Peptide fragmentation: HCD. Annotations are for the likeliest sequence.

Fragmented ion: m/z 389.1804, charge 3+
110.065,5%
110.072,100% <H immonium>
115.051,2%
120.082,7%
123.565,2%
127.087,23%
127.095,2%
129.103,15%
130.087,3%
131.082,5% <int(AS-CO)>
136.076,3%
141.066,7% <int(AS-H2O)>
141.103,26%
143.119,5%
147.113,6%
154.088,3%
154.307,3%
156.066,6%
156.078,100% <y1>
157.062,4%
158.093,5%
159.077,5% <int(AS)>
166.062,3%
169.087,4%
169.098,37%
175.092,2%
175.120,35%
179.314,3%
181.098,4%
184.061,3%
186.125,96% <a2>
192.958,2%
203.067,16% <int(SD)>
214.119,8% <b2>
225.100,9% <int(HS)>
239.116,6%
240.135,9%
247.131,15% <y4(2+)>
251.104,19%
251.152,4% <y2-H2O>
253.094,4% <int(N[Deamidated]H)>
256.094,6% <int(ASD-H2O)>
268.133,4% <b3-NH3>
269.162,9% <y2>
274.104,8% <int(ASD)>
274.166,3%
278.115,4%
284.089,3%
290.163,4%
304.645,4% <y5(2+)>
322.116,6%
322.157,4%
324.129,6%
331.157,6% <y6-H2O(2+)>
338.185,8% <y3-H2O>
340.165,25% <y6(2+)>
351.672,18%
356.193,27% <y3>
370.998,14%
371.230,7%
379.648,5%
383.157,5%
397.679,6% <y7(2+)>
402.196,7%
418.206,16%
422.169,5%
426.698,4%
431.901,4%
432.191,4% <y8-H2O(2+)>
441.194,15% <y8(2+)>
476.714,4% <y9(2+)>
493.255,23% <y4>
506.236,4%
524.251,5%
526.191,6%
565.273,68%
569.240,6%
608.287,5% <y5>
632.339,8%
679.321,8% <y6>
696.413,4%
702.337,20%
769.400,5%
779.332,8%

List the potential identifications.
NVASDAN[Deamidated]HSLH - 99%

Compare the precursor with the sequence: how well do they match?
The theoretical m/z is 389.1793, which gives an error of +2.9 ppm.

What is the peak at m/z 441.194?
m/z 441.194 is labelled y8(2+), which refers to the last 8 residues (SDANHSLH), charge 2+.

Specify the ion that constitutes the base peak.
The identity of the m/z 156.078 peak is y1: the last residue (H), charge 1+.

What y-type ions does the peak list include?
y1, y2, y3, y4, y5, y6, y7, y8 and y9.